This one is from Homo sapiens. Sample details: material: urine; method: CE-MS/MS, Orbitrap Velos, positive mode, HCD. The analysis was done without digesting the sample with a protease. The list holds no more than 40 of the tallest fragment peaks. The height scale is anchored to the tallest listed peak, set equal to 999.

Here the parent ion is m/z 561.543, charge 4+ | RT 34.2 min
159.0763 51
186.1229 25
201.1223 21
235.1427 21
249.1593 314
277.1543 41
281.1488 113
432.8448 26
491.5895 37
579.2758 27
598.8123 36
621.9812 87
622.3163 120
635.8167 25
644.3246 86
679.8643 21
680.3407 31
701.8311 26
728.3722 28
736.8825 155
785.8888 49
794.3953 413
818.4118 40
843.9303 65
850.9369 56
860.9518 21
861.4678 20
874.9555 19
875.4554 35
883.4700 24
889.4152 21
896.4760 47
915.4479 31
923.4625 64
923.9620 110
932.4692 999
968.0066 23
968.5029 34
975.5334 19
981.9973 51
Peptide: YIGKDRKNPREDYLDVYV (0.90)
Modifications: none
Explained intensity: 66%
Precursor neutral mass: 2242.143 Da
Residues the ladder does not order: Y1-I2, G3-N8, P9-D12, Y17-V18
Marked peaks:
- 186.1229: internal-GK
- 249.1593: a_2
- 277.1543: b_2
- 281.1488: y_2
- 491.5895: b_12(3+)
- 621.9812: b_15(3+)
- 622.3163: b_15(3+) iso1
- 728.3722: b_12-NH3(2+)
- 736.8825: b_12(2+)
- 818.4118: b_13(2+)
- 874.9555: b_14(2+)
- 875.4554: b_14(2+) iso1
- 923.4625: b_15-H2O(2+)
- 923.9620: b_15-NH3(2+)
- 932.4692: b_15(2+)
- 975.5334: b_8
- 981.9973: b_16(2+)